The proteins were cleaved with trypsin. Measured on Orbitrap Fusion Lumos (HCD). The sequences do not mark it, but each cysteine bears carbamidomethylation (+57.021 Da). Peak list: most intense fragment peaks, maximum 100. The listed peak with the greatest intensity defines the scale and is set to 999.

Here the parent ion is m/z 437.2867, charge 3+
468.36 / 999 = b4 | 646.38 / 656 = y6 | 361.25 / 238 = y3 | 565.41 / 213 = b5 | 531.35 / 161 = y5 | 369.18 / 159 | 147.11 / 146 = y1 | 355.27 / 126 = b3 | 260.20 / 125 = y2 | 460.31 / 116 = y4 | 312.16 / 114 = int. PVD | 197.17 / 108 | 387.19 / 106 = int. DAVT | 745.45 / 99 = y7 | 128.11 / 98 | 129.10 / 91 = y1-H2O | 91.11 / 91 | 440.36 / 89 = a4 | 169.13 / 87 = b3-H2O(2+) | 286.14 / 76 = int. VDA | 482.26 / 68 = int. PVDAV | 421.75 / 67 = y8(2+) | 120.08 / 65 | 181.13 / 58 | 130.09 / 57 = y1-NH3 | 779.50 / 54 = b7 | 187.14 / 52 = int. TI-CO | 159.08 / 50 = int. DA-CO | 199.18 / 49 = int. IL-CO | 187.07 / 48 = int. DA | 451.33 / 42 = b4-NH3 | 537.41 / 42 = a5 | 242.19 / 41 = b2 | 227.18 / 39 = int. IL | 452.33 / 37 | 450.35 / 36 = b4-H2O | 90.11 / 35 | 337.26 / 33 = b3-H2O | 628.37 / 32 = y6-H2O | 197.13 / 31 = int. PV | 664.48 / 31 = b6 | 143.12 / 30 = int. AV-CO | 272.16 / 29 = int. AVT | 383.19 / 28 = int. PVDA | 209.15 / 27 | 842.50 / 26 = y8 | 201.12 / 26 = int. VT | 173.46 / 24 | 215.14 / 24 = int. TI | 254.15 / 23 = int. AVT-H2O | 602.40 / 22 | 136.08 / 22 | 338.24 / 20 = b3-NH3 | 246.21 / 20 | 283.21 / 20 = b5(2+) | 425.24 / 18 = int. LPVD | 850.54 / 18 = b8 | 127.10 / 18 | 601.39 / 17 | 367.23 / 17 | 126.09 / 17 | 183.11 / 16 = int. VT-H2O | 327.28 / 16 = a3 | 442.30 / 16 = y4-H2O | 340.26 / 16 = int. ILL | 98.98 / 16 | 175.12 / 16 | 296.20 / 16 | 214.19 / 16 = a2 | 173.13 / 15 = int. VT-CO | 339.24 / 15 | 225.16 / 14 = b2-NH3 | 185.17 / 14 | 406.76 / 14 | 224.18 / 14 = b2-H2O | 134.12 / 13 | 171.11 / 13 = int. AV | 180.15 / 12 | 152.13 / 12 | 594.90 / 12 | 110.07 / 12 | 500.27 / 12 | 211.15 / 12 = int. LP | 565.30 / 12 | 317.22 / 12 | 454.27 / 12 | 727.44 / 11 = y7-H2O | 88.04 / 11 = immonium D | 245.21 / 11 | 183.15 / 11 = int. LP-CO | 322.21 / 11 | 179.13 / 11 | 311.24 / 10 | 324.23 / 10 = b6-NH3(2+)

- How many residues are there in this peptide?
  Peptide length = 12 residues.

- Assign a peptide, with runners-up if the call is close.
  KILLPVDAVTIK
ID confidence: 0.99

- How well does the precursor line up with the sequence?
  m/z calculated: 437.2866. Resulting error: +0.2 ppm.

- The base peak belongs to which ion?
  That's b4 at m/z 468.36, in other words the first 4 residues (KILL), charge 1+.